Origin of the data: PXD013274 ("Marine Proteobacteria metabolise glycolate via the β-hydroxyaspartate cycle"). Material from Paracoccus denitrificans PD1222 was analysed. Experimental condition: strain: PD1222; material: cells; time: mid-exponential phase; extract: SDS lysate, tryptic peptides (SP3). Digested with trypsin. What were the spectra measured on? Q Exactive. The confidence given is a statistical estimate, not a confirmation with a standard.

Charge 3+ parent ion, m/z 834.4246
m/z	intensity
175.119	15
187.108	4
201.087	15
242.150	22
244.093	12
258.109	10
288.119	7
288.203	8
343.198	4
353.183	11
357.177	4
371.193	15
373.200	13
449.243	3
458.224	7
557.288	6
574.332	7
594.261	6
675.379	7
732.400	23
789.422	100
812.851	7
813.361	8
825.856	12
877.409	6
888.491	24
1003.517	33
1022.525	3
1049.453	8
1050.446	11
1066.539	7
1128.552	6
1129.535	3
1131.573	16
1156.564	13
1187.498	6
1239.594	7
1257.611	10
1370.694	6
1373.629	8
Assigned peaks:
y1 +R	175.119
y2 +I	288.203
y5 +TNA	574.332
y6 +T	675.379
y7 +G	732.400
y8 +G	789.422
y9 +V	888.491
y10 +D	1003.517
y11 +Q	1131.573
y19 2+	1022.525
b3 +GLA	242.150
b4 +E	371.193
b5 +S	458.224
b11	1156.564
b12 +T	1257.611
b13 +I	1370.694
y11-H2O 2+	557.288
b4-H2O	353.183
b12-H2O	1239.594
a4	343.198
internal-AE	201.087
internal-QD	244.093
internal-AES	288.119
internal-IQD	357.177
Best match: GLAESPTLHSYTIQDVGGTTNAIR - secure
Formula: C107H173N31O38
Calculated mass: 2500.2558 Da
Mass error: -1.5 ppm
Species: Paracoccus denitrificans
Order not shown by the fragments: G1-A3, P6-Y11, T20-A22